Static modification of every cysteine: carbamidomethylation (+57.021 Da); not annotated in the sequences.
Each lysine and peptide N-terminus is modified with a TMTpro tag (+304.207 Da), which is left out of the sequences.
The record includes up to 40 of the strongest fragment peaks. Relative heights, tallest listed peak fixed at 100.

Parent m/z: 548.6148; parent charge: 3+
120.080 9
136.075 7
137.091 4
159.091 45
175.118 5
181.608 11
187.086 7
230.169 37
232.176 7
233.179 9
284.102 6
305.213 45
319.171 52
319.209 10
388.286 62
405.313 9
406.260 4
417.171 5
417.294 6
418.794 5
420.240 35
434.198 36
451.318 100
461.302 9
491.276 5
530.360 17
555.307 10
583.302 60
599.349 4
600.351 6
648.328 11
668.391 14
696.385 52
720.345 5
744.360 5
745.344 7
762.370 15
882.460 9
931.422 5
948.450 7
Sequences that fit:
1) DYIWNTLN[Deamidated]SGR, 99%
Formula: C67[13C]7H111N17[15N]2O23; Intensity explained: 56%; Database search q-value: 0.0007; Neutral mass: 1642.823 Da; Order taken from the database: T6-L7, S9-G10
Peak labels: 175.12 -> y1 | 319.17 -> y3 | 434.20 -> y4 | 648.33 -> y6 | 762.37 -> y7 | 948.45 -> y8 | 420.24 -> b1 | 583.30 -> b2 | 696.39 -> b3 | 882.46 -> b4 | 417.17 -> y4-NH3 | 744.36 -> y7-H2O | 745.34 -> y7-NH3 | 931.42 -> y8-NH3 | 555.31 -> a2 | 668.39 -> a3 | 136.08 -> Imm-Y | 159.09 -> Imm-W | 305.21 -> tag ion

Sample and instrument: Taxonomy: Homo sapiens. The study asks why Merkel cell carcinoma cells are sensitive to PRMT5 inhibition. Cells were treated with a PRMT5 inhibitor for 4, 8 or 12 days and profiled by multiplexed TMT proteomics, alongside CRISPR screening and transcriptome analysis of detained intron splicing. Enzymatic digestion was performed using trypsin. MS2 spectra: HCD, acquired on Orbitrap Eclipse.